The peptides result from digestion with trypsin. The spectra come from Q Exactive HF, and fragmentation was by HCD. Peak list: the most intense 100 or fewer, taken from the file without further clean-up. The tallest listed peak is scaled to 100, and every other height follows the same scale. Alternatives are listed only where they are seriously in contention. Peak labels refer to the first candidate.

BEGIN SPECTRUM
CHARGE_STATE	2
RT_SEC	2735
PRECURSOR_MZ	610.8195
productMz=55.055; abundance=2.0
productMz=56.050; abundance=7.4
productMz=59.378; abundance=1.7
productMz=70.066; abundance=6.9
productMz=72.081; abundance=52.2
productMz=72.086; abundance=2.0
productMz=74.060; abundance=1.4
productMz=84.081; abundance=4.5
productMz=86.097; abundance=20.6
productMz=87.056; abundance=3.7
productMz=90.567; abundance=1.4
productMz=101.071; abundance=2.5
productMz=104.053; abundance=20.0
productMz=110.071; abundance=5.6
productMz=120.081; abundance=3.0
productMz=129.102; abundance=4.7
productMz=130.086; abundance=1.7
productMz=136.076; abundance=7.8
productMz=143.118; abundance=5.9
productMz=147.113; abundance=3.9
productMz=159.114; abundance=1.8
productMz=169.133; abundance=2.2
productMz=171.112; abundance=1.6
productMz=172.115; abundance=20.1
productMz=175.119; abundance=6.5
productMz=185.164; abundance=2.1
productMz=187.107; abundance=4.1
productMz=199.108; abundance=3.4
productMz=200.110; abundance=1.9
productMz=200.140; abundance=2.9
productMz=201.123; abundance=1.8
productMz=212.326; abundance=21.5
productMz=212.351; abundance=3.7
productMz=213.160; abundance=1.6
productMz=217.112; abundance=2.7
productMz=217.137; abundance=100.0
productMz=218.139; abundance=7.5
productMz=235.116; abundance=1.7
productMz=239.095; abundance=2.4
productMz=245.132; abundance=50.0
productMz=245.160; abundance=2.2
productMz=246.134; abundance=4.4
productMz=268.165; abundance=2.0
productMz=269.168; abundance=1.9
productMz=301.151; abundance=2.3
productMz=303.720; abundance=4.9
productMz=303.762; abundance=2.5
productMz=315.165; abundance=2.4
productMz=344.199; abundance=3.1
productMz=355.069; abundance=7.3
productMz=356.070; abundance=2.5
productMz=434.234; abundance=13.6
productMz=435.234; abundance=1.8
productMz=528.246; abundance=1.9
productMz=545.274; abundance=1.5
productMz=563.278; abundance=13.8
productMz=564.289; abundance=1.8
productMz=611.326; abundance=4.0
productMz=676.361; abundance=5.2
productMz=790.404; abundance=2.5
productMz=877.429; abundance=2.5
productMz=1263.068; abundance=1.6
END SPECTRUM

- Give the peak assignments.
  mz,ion
175.119,y1 +R
434.234,y4 +GTT
563.278,y5 +E
676.361,y6 +I
790.404,y7 +N
877.429,y8 +S
245.132,b2 +MI
344.199,b3 +V
545.274,b5 +SN
528.246,b5-NH3
217.137,a2
159.114,int. VS-CO
185.164,int. IV-CO
187.107,int. VS
213.160,int. IV
301.151,int. VSN
315.165,int. SNI
72.081,imm(V)
74.060,imm(T)
86.097,imm(L/I)
87.056,imm(N)
104.053,imm(M)
218.139,a2 iso1
246.134,b2 iso1
435.234,y4 iso1

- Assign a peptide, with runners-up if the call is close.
  1) MIVSNIEGTTR - 0.99

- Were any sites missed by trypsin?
  Zero.

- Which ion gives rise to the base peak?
  The ion a2 accounts for m/z 217.137: the first 2 residues (MI), charge 1+, minus CO.